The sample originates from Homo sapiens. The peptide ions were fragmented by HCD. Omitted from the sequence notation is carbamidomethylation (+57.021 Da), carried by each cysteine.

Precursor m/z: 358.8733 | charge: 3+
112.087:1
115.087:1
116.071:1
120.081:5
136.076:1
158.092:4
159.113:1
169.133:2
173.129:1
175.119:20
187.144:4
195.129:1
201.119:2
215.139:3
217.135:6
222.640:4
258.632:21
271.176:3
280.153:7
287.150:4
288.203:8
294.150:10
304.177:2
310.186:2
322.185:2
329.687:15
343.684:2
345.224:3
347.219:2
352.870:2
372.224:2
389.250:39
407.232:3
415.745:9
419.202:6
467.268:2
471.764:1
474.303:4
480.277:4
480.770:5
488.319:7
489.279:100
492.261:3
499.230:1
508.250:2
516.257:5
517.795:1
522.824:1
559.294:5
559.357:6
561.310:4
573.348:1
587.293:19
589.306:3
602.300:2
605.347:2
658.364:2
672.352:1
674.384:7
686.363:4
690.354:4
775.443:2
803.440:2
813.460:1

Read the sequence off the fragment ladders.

Given a precursor m/z of 358.8733 and a charge of 3+, the neutral mass equals 1073.598 Da.

y-ion ladder, read starting at the C-terminus, from H2O plus a proton (19.018):
y1 175.119: +156.101 = R
y2 288.203: +113.084 = L/I
y3 389.250: +101.047 = T
y4 488.319: +99.069 = V
y5 559.357: +71.038 = A
y6 674.384: +115.027 = D
Interval from the last y ion to the full peptide (MH+): 400.22 = a gap of unknown composition

b series, N-terminal residue first, counted from a proton (1.007):
b? 516.257: +515.250 = a gap of unknown composition
b? 587.293: +71.036 = A
b? 686.363: +99.070 = V
Between the last b ion and the whole peptide (MH+ - H2O): 370.23 = a gap of unknown composition

Reading, N- to C-terminus: (400.22 Da)DAVTLR (unresolved stretches are given as masses). I and L are not distinguished.

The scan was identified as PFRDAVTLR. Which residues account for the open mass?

Gap 400.22 -> PFR (400.222)
Calculated mass 1073.598 Da; observed 1073.598 Da.

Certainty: 99%
Fragment matches:
immonium R-17: 112.09
immonium F: 120.08
y1-17: 158.09
y1: 175.12
internal TL-28: 187.14
y3(2+): 195.13
b3(2+): 201.12
internal TL: 215.14
a2: 217.14
b4(2+): 258.63
y2-17: 271.18
y2: 288.20
b5(2+): 294.15
internal FR: 304.18
b6(2+): 343.68
prec-18(3+): 352.87
y3-17: 372.22
y3: 389.25
y7-17(2+): 407.23
y7(2+): 415.75
internal FRD: 419.20
y8-18(2+): 480.28
y8-17(2+): 480.77
y4: 488.32
y8(2+): 489.28
b4-17: 499.23
b4: 516.26
a5: 559.29
y5: 559.36
b5: 587.29
a6: 658.36
y6: 674.38
b6: 686.36
y7-17: 813.46